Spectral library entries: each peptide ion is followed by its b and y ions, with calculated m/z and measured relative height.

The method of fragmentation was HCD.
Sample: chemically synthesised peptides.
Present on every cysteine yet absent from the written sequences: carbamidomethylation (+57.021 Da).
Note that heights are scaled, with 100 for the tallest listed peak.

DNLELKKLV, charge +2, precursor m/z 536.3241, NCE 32
m/z: 118.086; Int: 23 = y1
m/z: 230.077; Int: 100 = b2
m/z: 231.170; Int: 16 = y2
m/z: 343.161; Int: 19 = b3
m/z: 359.265; Int: 20 = y3
m/z: 421.789; Int: 18 = y7++
m/z: 472.204; Int: 17 = b4
m/z: 477.785; Int: 20 = b8++
m/z: 478.811; Int: 14 = y8++
m/z: 487.360; Int: 17 = y4
m/z: 585.288; Int: 6 = b5
m/z: 600.444; Int: 20 = y5
m/z: 713.383; Int: 2 = b6
m/z: 729.487; Int: 31 = y6
m/z: 841.478; Int: 17 = b7
m/z: 954.562; Int: 10 = b8

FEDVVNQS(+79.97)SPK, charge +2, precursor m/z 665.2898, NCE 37
m/z: 147.113; Int: 24 = y1
m/z: 244.166; Int: 32 = y2
m/z: 277.118; Int: 59 = b2
m/z: 331.198; Int: 25 = y3
m/z: 392.145; Int: 100 = b3
m/z: 491.214; Int: 8 = b4
m/z: 740.297; Int: 6 = y6
m/z: 832.384; Int: 26 = b7
m/z: 839.366; Int: 12 = y7

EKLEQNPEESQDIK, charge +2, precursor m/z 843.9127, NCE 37
m/z: 147.113; Int: 61 = y1
m/z: 258.145; Int: 39 = b2
m/z: 260.197; Int: 79 = y2
m/z: 371.229; Int: 77 = b3
m/z: 375.224; Int: 27 = y3
m/z: 473.230; Int: 4 = y8++
m/z: 500.271; Int: 17 = b4
m/z: 503.282; Int: 17 = y4
m/z: 590.314; Int: 57 = y5
m/z: 628.330; Int: 10 = b5
m/z: 719.357; Int: 29 = y6
m/z: 742.373; Int: 14 = b6
m/z: 779.391; Int: 3 = y13++
m/z: 839.426; Int: 1 = b7
m/z: 848.400; Int: 11 = y7
m/z: 945.452; Int: 100 = y8
m/z: 968.468; Int: 4 = b8
m/z: 1059.495; Int: 21 = y9
m/z: 1097.511; Int: 3 = b9
m/z: 1184.543; Int: 1 = b10
m/z: 1187.554; Int: 9 = y10
m/z: 1316.596; Int: 11 = y11
m/z: 1427.629; Int: 6 = b12
m/z: 1429.681; Int: 9 = y12

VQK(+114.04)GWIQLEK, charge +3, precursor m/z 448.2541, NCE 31
m/z: 147.113; Int: 64 = y1
m/z: 228.134; Int: 48 = b2
m/z: 235.640; Int: 5 = b3++
m/z: 259.153; Int: 7 = y4++
m/z: 276.155; Int: 43 = y2
m/z: 315.695; Int: 4 = y5++
m/z: 357.190; Int: 20 = b5++
m/z: 389.239; Int: 69 = y3
m/z: 470.272; Int: 18 = b3
m/z: 517.298; Int: 100 = y4
m/z: 527.294; Int: 8 = b4
m/z: 558.314; Int: 23 = y8++
m/z: 622.343; Int: 5 = y9++
m/z: 630.382; Int: 75 = y5
m/z: 713.373; Int: 25 = b5
m/z: 816.461; Int: 15 = y6
m/z: 826.457; Int: 6 = b6
m/z: 873.483; Int: 44 = y7

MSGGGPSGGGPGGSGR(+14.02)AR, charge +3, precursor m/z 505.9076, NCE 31
m/z: 175.119; Int: 2 = y1
m/z: 219.080; Int: 8 = b2
m/z: 386.215; Int: 2 = y8++
m/z: 390.144; Int: 1 = b5
m/z: 414.725; Int: 2 = y9++
m/z: 443.236; Int: 7 = y10++
m/z: 471.747; Int: 23 = y11++
m/z: 515.263; Int: 14 = y12++
m/z: 563.789; Int: 36 = y13++
m/z: 592.300; Int: 18 = y14++
m/z: 620.811; Int: 22 = y15++
m/z: 649.321; Int: 91 = y16++
m/z: 692.837; Int: 100 = y17++

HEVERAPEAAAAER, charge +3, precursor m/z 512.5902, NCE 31
m/z: 175.119; Int: 11 = y1
m/z: 267.109; Int: 20 = b2
m/z: 326.164; Int: 4 = b5++
m/z: 361.683; Int: 3 = b6++
m/z: 366.177; Int: 2 = b3
m/z: 375.199; Int: 2 = y3
m/z: 407.706; Int: 2 = y8++
m/z: 410.209; Int: 1 = b7++
m/z: 446.236; Int: 5 = y4
m/z: 474.730; Int: 5 = b8++
m/z: 495.220; Int: 2 = b4
m/z: 510.249; Int: 5 = b9++
m/z: 517.273; Int: 5 = y5
m/z: 521.275; Int: 6 = y10++
m/z: 545.767; Int: 5 = b10++
m/z: 581.286; Int: 7 = b11++
m/z: 585.797; Int: 9 = y11++
m/z: 588.310; Int: 10 = y6
m/z: 616.805; Int: 5 = b12++
m/z: 635.331; Int: 80 = y12++
m/z: 681.326; Int: 2 = b13++
m/z: 699.852; Int: 100 = y13++
m/z: 717.353; Int: 3 = y7
m/z: 814.405; Int: 9 = y8
m/z: 885.442; Int: 4 = y9